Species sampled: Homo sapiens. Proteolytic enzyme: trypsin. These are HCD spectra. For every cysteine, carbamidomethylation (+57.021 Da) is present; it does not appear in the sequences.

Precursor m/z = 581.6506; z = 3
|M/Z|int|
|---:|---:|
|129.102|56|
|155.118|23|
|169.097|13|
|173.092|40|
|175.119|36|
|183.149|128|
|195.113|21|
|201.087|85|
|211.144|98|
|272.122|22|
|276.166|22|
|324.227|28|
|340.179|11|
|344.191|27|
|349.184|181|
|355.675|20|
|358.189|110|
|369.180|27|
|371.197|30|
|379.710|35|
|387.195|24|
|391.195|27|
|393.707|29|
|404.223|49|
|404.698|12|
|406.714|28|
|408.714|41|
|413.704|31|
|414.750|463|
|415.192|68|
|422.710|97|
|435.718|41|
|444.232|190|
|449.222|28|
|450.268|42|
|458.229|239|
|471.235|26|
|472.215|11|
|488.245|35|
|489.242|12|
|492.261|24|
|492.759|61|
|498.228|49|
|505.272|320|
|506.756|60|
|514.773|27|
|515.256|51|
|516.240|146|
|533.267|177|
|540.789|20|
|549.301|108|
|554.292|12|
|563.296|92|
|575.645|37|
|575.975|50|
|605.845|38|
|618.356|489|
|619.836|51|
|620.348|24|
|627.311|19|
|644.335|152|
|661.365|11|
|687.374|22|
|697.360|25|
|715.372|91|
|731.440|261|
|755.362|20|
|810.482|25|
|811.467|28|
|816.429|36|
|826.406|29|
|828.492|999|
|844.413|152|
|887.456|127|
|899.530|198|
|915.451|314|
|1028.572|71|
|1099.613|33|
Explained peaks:
175.119,y1
276.166,y2
404.223,y3
505.272,y4
618.356,y5
731.440,y6
828.492,y7
414.750,y7(2+)
899.530,y8
450.268,y8(2+)
1028.572,y9
1099.613,y10
415.192,b3
516.240,b4
644.335,b5
715.372,b6
358.189,b6(2+)
844.413,b7
422.710,b7(2+)
915.451,b8
458.229,b8(2+)
506.756,b9(2+)
563.296,b10(2+)
619.836,b11(2+)
488.245,y4-17
810.482,y7-18
811.467,y7-17
605.845,y11-17(2+)
498.228,b4-18
627.311,b5-17
697.360,b6-18
349.184,b6-18(2+)
826.406,b7-18
413.704,b7-18(2+)
449.222,b8-18(2+)
554.292,b10-18(2+)
387.195,a3
687.374,a6
887.456,a8
575.645,precursor-18(3+)
575.975,precursor-17(3+)
169.097,internal AP
173.092,internal AE-28
183.149,internal PL-28
201.087,internal AE
211.144,internal PL
272.122,internal AEA
324.227,internal PLL
Candidates, best first: {"REETKAEAPLLTQTR": "99%"}
Formula: C73H127N23O26
Monoisotopic mass: 1741.9323 Da
Precursor error: -1.3 ppm
Intensity explained: 82%
Organism: Homo sapiens
Precursor neutral mass: 1741.930 Da